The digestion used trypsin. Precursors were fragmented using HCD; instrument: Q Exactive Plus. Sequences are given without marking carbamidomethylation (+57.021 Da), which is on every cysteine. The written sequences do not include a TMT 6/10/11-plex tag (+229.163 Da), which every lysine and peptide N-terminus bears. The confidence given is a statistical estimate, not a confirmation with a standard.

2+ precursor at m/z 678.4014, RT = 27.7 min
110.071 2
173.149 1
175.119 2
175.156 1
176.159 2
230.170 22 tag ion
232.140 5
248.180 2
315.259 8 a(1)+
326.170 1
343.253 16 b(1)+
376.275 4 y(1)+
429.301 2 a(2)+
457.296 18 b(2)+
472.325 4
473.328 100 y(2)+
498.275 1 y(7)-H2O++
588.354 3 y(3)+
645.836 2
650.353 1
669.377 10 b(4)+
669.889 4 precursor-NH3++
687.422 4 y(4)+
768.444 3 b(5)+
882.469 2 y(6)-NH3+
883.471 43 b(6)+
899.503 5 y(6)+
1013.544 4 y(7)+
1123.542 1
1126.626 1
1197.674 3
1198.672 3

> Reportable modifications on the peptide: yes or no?
No reportable modification.

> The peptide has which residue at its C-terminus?
Lysine, written K.

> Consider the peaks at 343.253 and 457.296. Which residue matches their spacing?
Subtraction gives 114.043, which matches the residue mass of asparagine (N) (114.043).

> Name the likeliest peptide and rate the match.
* INPDVDPK (confidence 99%)

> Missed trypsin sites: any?
No.

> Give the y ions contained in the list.
y1, y2, y3, y4, y6 and y7.